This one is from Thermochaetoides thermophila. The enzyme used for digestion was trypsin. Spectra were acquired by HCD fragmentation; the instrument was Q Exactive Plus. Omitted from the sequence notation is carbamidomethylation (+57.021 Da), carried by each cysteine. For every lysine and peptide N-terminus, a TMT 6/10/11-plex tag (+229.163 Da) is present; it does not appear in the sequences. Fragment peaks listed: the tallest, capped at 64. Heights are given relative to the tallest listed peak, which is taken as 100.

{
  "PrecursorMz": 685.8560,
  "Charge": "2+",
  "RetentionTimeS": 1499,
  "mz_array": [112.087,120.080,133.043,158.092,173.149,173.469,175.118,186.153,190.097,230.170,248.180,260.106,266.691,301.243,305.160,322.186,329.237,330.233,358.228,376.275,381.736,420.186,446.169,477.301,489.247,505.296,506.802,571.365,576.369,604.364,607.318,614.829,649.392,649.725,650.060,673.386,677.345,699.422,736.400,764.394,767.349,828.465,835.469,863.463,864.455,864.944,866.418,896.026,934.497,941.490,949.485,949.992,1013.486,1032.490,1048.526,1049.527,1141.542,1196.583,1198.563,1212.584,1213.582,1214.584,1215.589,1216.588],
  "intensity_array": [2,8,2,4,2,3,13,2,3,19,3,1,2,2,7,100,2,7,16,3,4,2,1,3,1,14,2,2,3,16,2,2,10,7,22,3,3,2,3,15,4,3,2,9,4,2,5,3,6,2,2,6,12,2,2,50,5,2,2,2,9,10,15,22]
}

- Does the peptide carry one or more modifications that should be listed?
  No, nothing to report.

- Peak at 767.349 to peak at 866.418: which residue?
  The spacing of 99.069 matches valine (V), whose residue mass is 99.068.

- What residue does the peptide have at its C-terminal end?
  R (arginine).

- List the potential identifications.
  QFVCVADFR
Probability: 99%

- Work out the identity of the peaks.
  y2 = 322.19 | b7 = 1049.53 | intact tag = 230.17 | b1 = 358.23 | b3 = 604.36 | b4 = 764.39 | b2 = 505.30 | y1 = 175.12 | y8 = 1013.49 | b5 = 863.46 | F immonium = 120.08 | y2-NH3 = 305.16 | a1 = 330.23 | b6 = 934.50 | y7 = 866.42 | y6 = 767.35 | y1-NH3 = 158.09 | precursor-NH3^2+ = 677.35 | a3 = 576.37 | a4 = 736.40 | a2 = 477.30 | a5 = 835.47 | C(cam) immonium = 133.04 | b7-NH3 = 1032.49 | y3-NH3 = 420.19 | y5 = 607.32 | R-NH3 immonium = 112.09 | internal VC = 260.11 | internal CVAD = 446.17

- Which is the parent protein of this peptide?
  Ribose-5-phosphate isomerase (CTHT_0031680, G0S4N8, Chaetomium thermophilum), residues 136 to 144.

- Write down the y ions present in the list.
  y1, y2, y5, y6, y7 and y8.